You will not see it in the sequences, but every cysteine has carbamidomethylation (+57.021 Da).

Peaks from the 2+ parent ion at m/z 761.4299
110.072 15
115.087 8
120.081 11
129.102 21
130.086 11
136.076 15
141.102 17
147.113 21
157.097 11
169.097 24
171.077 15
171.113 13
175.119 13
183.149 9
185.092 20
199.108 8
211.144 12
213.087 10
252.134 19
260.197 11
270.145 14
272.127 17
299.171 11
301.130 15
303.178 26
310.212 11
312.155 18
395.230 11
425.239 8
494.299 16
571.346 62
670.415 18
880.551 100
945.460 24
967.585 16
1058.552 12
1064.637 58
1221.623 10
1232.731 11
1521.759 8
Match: TSTPAPSPIVPDVIK (confidence 99%)
Modified residues: none | Share of listed intensity explained: 77% | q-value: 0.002 | Observed mass: 1520.845 Da
Peak identities:
110.072 15 unassigned
115.087 8 unassigned
120.081 11 unassigned
129.102 21 y1-18
130.086 11 y1-17
136.076 15 unassigned
141.102 17 int. PA-28
147.113 21 y1
157.097 11 int. PS-28
169.097 24 int. PA
171.077 15 b2-18
171.113 13 int. TP-28
175.119 13 unassigned
183.149 9 int. PI-28
185.092 20 int. PS
199.108 8 int. TP
211.144 12 int. PI
213.087 10 int. PD
252.134 19 int. TPA-18
260.197 11 y2
270.145 14 int. TPA
272.127 17 b3-18
299.171 11 unassigned
301.130 15 unassigned
303.178 26 unassigned
310.212 11 int. PIV
312.155 18 int. VPD
395.230 11 int. PSPI
425.239 8 int. IVPD
494.299 16 int. PSPIV
571.346 62 y5
670.415 18 y6
880.551 100 y8
945.460 24 unassigned
967.585 16 y9
1058.552 12 unassigned
1064.637 58 y10
1221.623 10 unassigned
1232.731 11 y12
1521.759 8 unassigned

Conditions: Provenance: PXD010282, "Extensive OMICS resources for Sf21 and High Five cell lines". Species listed for the study: Spodoptera frugiperda and Trichoplusia ni. Enzyme used for proteolysis: trypsin. Charge deconvolution was applied to those fragments whose charge was readable.